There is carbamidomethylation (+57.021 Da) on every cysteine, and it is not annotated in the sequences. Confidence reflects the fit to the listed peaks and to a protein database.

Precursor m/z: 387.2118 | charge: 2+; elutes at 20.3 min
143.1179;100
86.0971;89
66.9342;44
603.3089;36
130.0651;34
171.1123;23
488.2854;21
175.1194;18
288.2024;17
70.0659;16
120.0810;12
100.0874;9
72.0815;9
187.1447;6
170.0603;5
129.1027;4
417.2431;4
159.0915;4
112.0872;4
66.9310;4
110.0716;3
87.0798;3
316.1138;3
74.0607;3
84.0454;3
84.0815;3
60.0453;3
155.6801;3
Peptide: GLDAEIR, probability 99%
Mods: none; Molecular formula: C32H56N10O12; Calculated monoisotopic mass: 772.4079 Da; Explained intensity: 66%; Bonds covered: 5 of 6; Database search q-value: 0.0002; From protein: Cell shape-determining protein MreB (mreB, A0A0H3C7V4); Location: 301-307; Species: Caulobacter vibrioides; Measured neutral mass: 772.409 Da
Matched peaks: immonium E-H2O = 84.05, immonium L/I = 86.10, immonium R-NH3 = 112.09, a2 = 143.12, b2 = 171.11, y1 = 175.12, y2 = 288.20, int. DAE = 316.11, y3 = 417.24, y4 = 488.29, y5 = 603.31

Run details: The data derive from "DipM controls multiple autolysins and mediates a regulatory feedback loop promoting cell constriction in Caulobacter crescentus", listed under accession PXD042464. The material is from Caulobacter vibrioides. Sample details: strain: NA1000 derivative; material: cells; extract: anti-FLAG co-immunoprecipitation after formaldehyde crosslinking. Cleaved with trypsin. Note that the data were acquired on Q Exactive Plus with HCD fragmentation.